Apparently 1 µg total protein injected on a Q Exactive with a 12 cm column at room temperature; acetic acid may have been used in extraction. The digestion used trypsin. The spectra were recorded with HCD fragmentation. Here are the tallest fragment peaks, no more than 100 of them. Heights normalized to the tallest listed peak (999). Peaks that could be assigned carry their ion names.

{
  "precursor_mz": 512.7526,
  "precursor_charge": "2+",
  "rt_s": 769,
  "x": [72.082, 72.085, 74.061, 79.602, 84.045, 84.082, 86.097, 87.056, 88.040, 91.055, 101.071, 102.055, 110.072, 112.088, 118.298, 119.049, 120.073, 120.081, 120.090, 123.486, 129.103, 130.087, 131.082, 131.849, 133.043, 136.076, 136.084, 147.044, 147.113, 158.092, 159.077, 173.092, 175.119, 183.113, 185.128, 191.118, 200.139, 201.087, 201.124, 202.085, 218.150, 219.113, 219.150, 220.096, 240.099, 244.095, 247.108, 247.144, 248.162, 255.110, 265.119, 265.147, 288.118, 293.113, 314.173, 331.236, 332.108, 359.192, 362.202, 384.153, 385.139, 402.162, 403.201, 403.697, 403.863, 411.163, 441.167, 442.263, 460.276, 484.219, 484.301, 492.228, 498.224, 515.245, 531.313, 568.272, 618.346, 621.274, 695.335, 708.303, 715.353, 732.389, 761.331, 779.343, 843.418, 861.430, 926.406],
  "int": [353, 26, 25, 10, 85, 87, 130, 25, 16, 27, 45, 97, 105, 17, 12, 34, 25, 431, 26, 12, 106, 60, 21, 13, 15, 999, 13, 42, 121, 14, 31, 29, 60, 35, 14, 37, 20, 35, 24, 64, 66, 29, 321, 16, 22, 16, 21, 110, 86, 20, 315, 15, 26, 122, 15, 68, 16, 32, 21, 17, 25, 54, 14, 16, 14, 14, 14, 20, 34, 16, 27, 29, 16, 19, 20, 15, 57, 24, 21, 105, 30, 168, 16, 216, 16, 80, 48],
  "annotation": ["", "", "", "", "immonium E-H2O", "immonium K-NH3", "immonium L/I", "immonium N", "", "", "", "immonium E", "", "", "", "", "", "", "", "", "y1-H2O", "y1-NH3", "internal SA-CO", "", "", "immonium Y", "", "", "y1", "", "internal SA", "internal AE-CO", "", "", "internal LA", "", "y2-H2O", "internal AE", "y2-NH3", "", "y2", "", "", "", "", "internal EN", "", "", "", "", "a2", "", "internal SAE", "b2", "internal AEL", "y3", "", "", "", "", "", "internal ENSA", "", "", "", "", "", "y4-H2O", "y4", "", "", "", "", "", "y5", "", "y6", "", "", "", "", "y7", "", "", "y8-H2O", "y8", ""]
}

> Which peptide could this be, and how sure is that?
YENSAELAK
Chance of being right: 0.99
Competing matches: nothing close

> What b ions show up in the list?
b2.

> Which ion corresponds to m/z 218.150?
That's y2 at m/z 218.150, in other words the last 2 residues (AK), charge 1+.

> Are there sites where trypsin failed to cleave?
None were missed.